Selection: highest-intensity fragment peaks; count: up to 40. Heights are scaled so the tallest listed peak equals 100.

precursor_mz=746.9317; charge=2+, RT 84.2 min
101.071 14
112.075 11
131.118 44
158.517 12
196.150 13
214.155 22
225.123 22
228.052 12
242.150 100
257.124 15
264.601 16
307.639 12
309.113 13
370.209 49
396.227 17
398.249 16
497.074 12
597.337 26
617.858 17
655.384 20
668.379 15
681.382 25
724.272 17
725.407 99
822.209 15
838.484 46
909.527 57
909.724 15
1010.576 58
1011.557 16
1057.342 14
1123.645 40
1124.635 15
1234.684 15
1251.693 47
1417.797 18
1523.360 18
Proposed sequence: IQQLTALGAAQATAK[Label:13C(6)15N(2)] (confident, 99%)
Mods: a heavy SILAC label on K15; Precursor error: -0.8 ppm; Bond coverage: 9 of 14; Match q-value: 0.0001; From protein: Prefoldin subunit 5 (PFDN5, Q99471); Location: 139-153; Species: Homo sapiens; Observed mass: 1491.849 Da; Order not shown by the fragments: I1-Q2, A10-Q11, A12-K15
Ions assigned: 398.249 -> y4, 597.337 -> y6, 668.379 -> y7, 725.407 -> y8, 838.484 -> y9, 909.527 -> y10, 1010.576 -> y11, 1123.645 -> y12, 1251.693 -> y13, 242.150 -> b2, 370.209 -> b3, 655.384 -> b6, 1234.684 -> y13-NH3, 617.858 -> y13-NH3²⁺, 681.382 -> y14-H2O²⁺, 225.123 -> b2-NH3, 214.155 -> a2, 257.124 -> int. QQ, 101.071 -> imm(Q)

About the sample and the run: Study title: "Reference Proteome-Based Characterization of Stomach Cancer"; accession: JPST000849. The sample was prepared from Homo sapiens. Sample details: strain: MKN-45; material: cells; health: stomach cancer; fraction: fraction 7. Peptides were produced with trypsin as the protease. Spectra were acquired by HCD fragmentation; the instrument was Q Exactive.